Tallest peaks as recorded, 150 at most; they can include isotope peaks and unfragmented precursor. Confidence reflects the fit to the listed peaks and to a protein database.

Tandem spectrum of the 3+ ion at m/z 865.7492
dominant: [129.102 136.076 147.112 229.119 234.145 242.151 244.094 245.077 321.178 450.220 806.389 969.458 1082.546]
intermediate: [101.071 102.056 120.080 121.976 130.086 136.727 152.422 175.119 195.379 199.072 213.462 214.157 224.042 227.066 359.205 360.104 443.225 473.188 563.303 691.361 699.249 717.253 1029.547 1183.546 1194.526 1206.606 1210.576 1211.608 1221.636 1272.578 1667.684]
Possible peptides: {"EDLDEDIKNEALQLYDQLESSK": 0.99}
Modified residues: none; Error: +0.9 ppm; Intensity explained: 78%; Neutral mass: 2594.226 Da; Residues whose order the peaks leave open: E1-D2, L3-D4, E5-D6, I7-A11, L12-Q13
Peaks accounted for:
  147.11 y1
  234.15 y2
  321.18 y3
  450.22 y4
  563.30 y5
  691.36 y6
  806.39 y7
  969.46 y8
  1082.55 y9
  245.08 b2
  473.19 b4
  717.25 b6
  1272.58 b11
  129.10 y1-H2O
  130.09 y1-NH3
  227.07 b2-H2O
  699.25 b6-H2O
  102.06 a1
  214.16 internal LQ-CO
  229.12 internal DL
  242.15 internal LQ
  244.09 internal NE
  360.10 internal DED
  443.23 internal KNEA
  101.07 Imm-Q
  136.08 Imm-Y

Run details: The origin of the sample is Bacillus subtilis subsp. subtilis str. 168. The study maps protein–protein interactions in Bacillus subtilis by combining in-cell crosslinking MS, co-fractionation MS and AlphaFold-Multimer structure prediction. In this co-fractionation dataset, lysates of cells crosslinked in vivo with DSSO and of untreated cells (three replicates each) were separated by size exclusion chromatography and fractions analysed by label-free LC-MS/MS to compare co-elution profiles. Sample conditions: strain: 168. Cleaved with trypsin. Analysis was carried out on Q Exactive.